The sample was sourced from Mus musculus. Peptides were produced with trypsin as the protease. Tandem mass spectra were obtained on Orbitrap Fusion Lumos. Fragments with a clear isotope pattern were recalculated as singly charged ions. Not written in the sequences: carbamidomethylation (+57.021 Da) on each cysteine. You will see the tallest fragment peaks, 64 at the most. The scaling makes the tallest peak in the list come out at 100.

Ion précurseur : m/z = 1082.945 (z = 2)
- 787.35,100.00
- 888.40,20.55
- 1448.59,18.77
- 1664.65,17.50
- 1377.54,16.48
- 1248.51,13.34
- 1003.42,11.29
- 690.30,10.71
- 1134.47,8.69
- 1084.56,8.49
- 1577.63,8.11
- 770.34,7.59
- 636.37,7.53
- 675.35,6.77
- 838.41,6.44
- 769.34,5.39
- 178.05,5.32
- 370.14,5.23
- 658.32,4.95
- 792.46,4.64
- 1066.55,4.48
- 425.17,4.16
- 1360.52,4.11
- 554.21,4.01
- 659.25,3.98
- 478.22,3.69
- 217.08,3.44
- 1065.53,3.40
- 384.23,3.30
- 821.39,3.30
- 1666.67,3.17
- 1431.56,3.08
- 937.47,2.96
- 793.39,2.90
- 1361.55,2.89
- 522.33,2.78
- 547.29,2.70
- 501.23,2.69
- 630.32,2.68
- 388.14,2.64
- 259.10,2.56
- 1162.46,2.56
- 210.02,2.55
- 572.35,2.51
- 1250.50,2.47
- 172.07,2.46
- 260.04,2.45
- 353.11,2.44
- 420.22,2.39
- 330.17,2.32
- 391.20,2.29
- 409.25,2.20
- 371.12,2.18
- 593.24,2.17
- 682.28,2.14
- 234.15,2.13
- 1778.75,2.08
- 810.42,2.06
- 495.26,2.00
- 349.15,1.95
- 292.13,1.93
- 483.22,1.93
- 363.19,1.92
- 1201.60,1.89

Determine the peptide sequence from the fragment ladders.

Since the precursor at m/z 1082.945 has charge 2+, its neutral mass is 2163.875 Da.

y-ion series, C-terminus onward, starting at 19.018 (water plus a proton):
y2 234.15: +215.13 = a mass that would fit K + S
y3 363.19: +129.04 = E
y4 478.22: +115.03 = D
y5 593.24: +115.02 = D
y6 690.30: +97.06 = P
y7 787.35: +97.05 = P
y8 888.40: +101.05 = T
y9 1003.42: +115.02 = D
y10 1134.47: +131.05 = M
y11 1248.51: +114.04 = N
y12 1377.54: +129.03 = E
y13 1448.59: +71.05 = A
y14 1577.63: +129.04 = E
y15 1664.65: +87.02 = S
Going from the last y ion to the whole peptide (MH+): 500.23 = unidentified residues

The b series goes from the N-terminus, and its starting value is a proton (1.007):
b2 172.07: +171.06 = a mass that would fit G + N
b3 259.10: +87.03 = S
b4 388.14: +129.04 = E
b5 501.23: +113.09 = L/I
b(n) 1162.46: +661.23 = unidentified residues

Reading, N- to C-terminus: [171.06 Da]SELSEAENMDTPPDDE[215.13 Da] (unresolved stretches are given as masses). L stands for leucine or isoleucine, which have the same mass.

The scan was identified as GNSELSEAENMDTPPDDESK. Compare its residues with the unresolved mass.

171.06 Da is GN, whose residues add up to 171.064.
215.13 Da is SK, whose residues add up to 215.127.
The peptide's calculated mass is 2163.875 Da.

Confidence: 99%
Marked peaks: y7 = 787.35; y8 = 888.40; y13 = 1448.59; y15 = 1664.65; y12 = 1377.54; y11 = 1248.51; y9 = 1003.42; y6 = 690.30; y10 = 1134.47; y14 = 1577.63; b8-18 = 770.34; y7-18 = 769.34; b4-18 = 370.14; int PPDD = 425.17; b13-18 = 1360.52; int PPDDE = 554.21; y4 = 478.22; int SE = 217.08; y13-17 = 1431.56; b5 = 501.23; b4 = 388.14; b3 = 259.10; b11 = 1162.46; b2 = 172.07; int SEL = 330.17; b4-17 = 371.12; y5 = 593.24; y2 = 234.15; b5-18 = 483.22; y3 = 363.19